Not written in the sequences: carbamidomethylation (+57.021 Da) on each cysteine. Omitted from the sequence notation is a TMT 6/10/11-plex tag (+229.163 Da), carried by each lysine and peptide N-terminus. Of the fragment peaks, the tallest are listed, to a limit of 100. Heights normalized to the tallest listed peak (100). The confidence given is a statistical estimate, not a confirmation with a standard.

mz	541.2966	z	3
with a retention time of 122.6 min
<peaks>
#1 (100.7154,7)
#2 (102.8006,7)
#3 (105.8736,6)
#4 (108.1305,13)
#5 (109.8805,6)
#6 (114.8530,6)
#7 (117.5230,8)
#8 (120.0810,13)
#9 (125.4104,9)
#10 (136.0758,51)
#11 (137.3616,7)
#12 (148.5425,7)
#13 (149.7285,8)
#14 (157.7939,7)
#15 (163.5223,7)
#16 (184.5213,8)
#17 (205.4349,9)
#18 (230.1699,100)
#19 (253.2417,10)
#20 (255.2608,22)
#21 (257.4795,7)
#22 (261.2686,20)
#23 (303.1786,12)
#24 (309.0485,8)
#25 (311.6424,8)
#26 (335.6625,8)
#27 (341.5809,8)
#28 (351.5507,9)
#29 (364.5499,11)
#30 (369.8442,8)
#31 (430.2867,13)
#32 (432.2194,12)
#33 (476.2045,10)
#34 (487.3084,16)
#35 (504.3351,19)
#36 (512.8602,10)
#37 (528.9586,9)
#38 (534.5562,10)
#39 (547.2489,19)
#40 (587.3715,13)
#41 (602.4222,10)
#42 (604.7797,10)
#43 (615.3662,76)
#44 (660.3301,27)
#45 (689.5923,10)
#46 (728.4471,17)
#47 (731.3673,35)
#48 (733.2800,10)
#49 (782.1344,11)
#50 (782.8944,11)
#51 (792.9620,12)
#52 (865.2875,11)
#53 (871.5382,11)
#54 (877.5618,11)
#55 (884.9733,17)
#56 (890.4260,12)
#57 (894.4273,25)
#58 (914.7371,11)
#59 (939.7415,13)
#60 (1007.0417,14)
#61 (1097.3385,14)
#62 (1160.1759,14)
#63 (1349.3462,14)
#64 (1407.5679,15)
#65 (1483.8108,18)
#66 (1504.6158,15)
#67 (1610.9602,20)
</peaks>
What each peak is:
303.1786 y2 +QR
432.2194 y3 +E
547.2489 y4 +D
660.3301 y5 +I
731.3673 y6 +A
894.4273 y7 +Y
430.2867 b2 +LS
487.3084 b3 +G
615.3662 b4 +Q
728.4471 b5 +L
587.3715 a4
136.0758 imm. Y
230.1699 whole tag
Interpretation: LSGQLYAIDEQR
Confidence: high
Chemical formula: C68[13C]4H117N18[15N]O23
Explained intensity: 41%
Cleavages seen: 9 of 11
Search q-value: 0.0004
Precursor neutral mass: 1620.868 Da
Residues the ladder does not order: L1-S2, Q11-R12

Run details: The analysed material came from Mytilus galloprovincialis. Experimental condition: run type: fraction series; material: gills; mixed conditions: control, solvent control (acetone) and TDCPP 10 µg/L at 7 and 28 days; extract: high pH reversed-phase peptide fraction; fraction: fraction 3. Enzymatic digestion was performed using trypsin. Spectrometer: LTQ Orbitrap Elite.